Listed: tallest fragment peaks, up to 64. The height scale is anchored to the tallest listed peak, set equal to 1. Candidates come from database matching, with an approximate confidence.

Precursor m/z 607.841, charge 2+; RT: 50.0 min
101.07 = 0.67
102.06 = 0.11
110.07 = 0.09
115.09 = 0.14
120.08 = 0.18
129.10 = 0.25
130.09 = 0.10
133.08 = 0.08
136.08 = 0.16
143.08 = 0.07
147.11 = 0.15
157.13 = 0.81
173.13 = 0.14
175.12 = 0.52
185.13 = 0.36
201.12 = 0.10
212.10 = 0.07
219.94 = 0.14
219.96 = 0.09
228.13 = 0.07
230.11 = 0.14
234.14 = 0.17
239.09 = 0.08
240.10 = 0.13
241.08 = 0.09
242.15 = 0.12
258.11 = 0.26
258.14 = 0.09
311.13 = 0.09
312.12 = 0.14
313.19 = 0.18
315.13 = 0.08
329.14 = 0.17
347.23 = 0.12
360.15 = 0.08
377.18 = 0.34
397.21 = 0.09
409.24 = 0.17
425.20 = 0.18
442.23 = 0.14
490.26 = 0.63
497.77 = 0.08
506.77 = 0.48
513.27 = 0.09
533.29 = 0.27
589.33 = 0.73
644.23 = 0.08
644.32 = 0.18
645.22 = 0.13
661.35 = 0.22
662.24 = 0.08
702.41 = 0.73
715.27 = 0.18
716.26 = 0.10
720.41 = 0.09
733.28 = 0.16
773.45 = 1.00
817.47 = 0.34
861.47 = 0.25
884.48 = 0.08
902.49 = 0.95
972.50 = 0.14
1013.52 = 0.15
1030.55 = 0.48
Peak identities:
* 101.07 = imm Q
* 102.06 = imm E
* 157.13 = a2
* 173.13 = internal-LS-CO
* 175.12 = y1
* 185.13 = b2
* 201.12 = internal-LS
* 230.11 = internal-QE-CO
* 240.10 = internal-QE-H2O
* 242.15 = internal-LQ
* 258.11 = internal-QE
* 311.13 = internal-QEA-H2O
* 313.19 = b3
* 329.14 = internal-QEA
* 360.15 = y3-NH3
* 377.18 = y3
* 425.20 = b4-NH3
* 442.23 = b4
* 490.26 = y4
* 506.77 = y9-H2O^2
* 513.27 = b5
* 589.33 = y5
* 702.41 = y6
* 773.45 = y7
* 884.48 = y8-H2O
* 902.49 = y8
* 1013.52 = y9-NH3
* 1030.55 = y9
Interpretation: ALQEALVLSDR 99%
Modified residues: none | Elemental formula: C52H91N15O18 | Monoisotopic mass: 1213.6667 Da | Cleavages seen: 8 of 10 | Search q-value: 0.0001 | From protein: Thymidine phosphorylase (TYMP, P19971) | Taxon: Homo sapiens | Precursor neutral mass: 1213.667 Da

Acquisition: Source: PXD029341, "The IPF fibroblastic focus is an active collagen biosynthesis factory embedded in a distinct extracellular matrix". The analysed material came from Homo sapiens. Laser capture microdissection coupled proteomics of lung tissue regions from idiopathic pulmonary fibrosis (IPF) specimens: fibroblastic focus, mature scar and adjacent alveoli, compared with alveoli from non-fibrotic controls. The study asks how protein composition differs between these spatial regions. Sample details: material: lung tissue, laser capture microdissected; clinical group: idiopathic pulmonary fibrosis. Proteins were digested with trypsin. The mass spectrometer used was Q Exactive HF, with HCD as the fragmentation method.